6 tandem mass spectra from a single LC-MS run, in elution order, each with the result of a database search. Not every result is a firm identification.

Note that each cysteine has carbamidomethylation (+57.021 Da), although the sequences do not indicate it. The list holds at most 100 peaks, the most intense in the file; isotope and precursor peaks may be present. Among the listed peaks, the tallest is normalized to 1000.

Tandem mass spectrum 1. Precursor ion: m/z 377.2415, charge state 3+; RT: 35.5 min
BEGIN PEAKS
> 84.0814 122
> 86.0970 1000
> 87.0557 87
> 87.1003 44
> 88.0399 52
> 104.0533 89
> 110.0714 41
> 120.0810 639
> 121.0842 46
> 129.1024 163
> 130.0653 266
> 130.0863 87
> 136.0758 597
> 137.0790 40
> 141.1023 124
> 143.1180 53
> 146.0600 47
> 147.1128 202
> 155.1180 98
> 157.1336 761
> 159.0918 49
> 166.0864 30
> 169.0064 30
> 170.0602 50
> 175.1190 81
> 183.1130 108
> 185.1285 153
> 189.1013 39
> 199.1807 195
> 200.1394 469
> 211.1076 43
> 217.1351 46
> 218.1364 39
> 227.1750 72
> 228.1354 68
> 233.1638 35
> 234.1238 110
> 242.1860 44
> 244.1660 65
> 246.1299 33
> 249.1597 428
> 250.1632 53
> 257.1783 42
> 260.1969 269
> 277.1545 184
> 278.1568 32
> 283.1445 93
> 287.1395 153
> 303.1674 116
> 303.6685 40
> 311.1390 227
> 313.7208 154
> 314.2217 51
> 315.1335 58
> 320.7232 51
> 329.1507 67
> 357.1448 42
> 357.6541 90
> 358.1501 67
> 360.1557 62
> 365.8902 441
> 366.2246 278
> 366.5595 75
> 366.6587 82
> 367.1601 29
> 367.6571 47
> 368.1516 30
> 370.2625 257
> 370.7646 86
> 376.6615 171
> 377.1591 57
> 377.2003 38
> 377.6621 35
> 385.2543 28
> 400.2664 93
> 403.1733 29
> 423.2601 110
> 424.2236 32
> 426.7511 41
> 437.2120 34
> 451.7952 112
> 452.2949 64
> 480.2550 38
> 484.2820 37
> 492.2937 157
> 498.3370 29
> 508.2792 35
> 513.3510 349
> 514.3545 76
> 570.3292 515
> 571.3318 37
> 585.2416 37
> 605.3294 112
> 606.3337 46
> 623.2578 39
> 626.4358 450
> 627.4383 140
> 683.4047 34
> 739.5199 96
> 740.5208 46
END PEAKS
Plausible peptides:
1. IGRIGLPYLK - doubtful
2. KFIDIIKPR - doubtful
Explained peaks, assuming the first:
84.0814	imm(K-NH3)
86.0970	imm(L/I)
87.1003	imm(L/I) M+1
129.1024	y1-H2O
130.0863	y1-NH3
136.0758	imm(Y)
137.0790	imm(Y) M+1
143.1180	a2
147.1128	y1
242.1860	y2-H2O
260.1969	y2
423.2601	y3

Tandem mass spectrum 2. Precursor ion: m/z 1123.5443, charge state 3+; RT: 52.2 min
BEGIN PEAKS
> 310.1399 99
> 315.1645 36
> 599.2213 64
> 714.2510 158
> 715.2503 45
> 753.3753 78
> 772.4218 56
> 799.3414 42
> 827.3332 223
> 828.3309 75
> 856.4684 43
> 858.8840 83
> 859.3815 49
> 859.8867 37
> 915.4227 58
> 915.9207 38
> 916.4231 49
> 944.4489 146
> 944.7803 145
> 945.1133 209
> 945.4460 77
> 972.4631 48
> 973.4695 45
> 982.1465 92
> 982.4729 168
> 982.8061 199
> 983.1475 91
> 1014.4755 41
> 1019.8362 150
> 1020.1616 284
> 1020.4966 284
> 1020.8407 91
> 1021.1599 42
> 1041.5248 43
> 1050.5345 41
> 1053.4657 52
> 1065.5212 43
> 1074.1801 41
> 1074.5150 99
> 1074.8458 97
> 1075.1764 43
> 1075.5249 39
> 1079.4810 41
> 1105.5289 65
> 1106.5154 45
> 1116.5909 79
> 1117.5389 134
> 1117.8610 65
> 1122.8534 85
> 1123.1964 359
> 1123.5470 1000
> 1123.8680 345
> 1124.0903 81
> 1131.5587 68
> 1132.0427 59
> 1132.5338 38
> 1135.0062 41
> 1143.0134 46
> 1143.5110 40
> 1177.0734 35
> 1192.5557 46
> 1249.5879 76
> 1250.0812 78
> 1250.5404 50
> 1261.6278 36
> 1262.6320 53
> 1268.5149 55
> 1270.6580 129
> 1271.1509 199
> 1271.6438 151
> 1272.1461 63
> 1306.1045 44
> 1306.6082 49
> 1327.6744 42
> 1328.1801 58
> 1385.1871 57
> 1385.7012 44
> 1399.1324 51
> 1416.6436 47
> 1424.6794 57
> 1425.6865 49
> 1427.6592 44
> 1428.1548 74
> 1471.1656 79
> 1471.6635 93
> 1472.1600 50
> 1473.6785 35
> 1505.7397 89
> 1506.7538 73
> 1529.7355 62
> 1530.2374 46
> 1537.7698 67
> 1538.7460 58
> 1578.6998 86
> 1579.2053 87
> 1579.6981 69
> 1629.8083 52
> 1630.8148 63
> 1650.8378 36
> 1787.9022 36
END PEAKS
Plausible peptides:
1. VISGASGGEINVQEYETEPETHYTVTGPTFR - fairly confident
Monoisotopic mass: 3367.5844 Da | Error: +7.9 ppm | Cleavages seen: 12 of 30 | From protein: KASH domain-containing protein (PSYICH_LOCUS12718, A0A9P0D983) | Protein positions: 13160-13190 | Organism: Psylliodes chrysocephalus
Explained peaks:
753.3753	y13^2
1014.4755	y17^2
1041.5248	y9
1117.5389	precursor-H2O^3
1143.0134	y19^2
1143.5110	y19^2 M+1
1192.5557	y20^2
1249.5879	y21^2
1250.0812	y21^2 M+1
1261.6278	y11-H2O
1262.6320	y11-NH3
1306.1045	y22^2
1306.6082	y22^2 M+1
1399.1324	y24^2
1416.6436	b27-NH3^2
1427.6592	y25^2
1428.1548	y25^2 M+1
1471.1656	y26^2
1471.6635	y26^2 M+1
1472.1600	y26^2 M+2
1473.6785	b28^2
1505.7397	y13
1506.7538	y13 M+1
1578.6998	y29^2
1579.2053	y29^2 M+1
1579.6981	y29^2 M+2

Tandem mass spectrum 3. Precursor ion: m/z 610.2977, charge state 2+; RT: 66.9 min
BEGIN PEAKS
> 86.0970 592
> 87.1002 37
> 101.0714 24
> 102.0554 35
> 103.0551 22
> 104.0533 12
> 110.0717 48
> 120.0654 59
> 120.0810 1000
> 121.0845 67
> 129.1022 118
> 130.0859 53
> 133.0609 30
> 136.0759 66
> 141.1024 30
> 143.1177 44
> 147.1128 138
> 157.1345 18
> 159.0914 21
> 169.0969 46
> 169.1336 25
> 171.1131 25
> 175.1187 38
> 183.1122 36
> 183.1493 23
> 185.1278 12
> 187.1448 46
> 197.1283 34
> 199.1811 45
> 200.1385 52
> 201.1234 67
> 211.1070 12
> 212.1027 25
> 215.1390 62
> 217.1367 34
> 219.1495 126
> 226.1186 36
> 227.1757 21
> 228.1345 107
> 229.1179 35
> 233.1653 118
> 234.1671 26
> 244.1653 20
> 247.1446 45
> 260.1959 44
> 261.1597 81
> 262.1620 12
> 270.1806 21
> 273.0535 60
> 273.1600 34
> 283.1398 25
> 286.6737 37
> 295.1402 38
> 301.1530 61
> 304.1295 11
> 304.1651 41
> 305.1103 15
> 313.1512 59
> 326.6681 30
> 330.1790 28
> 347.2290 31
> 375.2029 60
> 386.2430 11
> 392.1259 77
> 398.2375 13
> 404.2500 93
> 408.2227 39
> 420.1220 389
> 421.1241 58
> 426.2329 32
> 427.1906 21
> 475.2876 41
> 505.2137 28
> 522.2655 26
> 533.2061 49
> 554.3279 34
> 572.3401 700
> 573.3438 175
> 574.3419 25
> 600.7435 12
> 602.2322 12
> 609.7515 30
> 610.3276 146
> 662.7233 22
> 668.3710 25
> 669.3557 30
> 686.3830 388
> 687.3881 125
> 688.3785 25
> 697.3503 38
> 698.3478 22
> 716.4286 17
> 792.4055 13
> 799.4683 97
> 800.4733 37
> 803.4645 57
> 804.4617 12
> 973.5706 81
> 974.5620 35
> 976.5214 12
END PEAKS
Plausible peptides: unassigned

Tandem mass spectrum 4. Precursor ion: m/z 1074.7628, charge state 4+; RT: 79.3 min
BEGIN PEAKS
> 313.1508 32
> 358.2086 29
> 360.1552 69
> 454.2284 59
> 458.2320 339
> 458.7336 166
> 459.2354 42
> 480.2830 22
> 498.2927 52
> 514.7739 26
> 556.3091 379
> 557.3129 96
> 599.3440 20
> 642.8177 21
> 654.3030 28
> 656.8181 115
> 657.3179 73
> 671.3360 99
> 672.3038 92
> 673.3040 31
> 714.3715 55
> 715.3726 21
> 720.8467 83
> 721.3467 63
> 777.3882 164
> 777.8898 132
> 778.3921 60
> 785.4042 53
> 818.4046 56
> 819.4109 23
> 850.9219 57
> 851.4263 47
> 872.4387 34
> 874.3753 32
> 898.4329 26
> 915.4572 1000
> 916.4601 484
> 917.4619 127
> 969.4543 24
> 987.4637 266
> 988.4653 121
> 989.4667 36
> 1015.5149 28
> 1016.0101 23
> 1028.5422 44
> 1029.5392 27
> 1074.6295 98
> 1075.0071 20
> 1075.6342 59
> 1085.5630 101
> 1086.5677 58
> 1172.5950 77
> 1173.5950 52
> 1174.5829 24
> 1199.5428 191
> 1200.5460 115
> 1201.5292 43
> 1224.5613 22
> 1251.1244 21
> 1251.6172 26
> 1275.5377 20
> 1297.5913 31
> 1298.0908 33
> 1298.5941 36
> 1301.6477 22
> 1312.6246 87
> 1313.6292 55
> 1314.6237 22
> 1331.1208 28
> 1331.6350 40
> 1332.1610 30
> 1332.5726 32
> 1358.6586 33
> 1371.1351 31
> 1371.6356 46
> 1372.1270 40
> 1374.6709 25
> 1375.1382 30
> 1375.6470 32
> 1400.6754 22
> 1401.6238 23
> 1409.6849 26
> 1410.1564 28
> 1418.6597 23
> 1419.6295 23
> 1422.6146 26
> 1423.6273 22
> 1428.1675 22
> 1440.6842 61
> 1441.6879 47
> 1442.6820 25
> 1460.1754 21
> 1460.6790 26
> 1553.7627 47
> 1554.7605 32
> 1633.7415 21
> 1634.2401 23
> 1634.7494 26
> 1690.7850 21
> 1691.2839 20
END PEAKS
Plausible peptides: no confident match

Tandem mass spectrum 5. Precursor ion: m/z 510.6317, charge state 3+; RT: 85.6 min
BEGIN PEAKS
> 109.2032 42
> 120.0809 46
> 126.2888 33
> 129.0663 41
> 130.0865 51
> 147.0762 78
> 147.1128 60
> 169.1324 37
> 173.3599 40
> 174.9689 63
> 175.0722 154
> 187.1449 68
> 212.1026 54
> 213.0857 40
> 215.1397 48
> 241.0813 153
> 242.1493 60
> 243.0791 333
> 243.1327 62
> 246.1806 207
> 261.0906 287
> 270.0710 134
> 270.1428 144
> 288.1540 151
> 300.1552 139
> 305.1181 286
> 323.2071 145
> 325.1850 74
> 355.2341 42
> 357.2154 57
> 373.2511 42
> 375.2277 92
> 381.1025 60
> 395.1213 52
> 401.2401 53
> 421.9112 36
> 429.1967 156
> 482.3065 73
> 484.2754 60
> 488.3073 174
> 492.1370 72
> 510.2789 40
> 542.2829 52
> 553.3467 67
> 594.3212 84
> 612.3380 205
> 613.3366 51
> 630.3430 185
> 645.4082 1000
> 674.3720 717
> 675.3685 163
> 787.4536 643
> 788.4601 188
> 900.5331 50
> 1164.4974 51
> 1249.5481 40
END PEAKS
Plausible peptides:
1. SSLLQTILGELEVK - confident
Monoisotopic mass: 1528.8712 Da | Error: +1.3 ppm | Cleavages seen: 10 of 13 | From protein: Uncharacterized protein (PSYICH_LOCUS5881, A0A9P0CSC0) | Protein positions: 454-467 | Organism: Psylliodes chrysocephalus
Explained peaks:
130.0865	y1-NH3
147.0762	a2
147.1128	y1
175.0722	b2
187.1449	int TI-CO
215.1397	int TI
242.1493	int LQ
243.1327	int EL
246.1806	y2
270.1428	b3-H2O
288.1540	b3
300.1552	int LGE
355.2341	int LLQ
357.2154	y3-H2O
375.2277	y3
401.2401	b4
429.1967	int GELE
488.3073	y4
612.3380	b6-H2O
613.3366	b6-H2O M+1
630.3430	b6
674.3720	y6
787.4536	y7
788.4601	y7 M+1
900.5331	y8

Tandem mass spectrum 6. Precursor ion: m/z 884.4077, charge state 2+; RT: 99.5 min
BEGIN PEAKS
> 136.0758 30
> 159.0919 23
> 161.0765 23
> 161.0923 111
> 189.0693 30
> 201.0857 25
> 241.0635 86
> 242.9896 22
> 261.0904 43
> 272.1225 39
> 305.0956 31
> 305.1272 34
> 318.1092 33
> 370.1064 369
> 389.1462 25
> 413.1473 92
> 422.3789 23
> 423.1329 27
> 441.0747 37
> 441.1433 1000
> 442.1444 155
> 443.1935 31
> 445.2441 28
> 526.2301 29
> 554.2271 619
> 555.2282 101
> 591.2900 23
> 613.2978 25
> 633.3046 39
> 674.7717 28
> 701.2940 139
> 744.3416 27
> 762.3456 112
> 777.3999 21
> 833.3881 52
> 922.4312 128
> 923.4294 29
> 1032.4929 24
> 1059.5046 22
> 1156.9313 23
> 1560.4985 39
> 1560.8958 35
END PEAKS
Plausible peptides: not identified

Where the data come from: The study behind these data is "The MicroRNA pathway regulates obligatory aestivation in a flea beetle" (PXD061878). Sample origin: Psylliodes chrysocephalus. Recorded for this sample: material: whole body, adult females (pool of 4). Peptides were generated by digestion with trypsin. The measurements used Q Exactive as the mass spectrometer and HCD for fragmentation.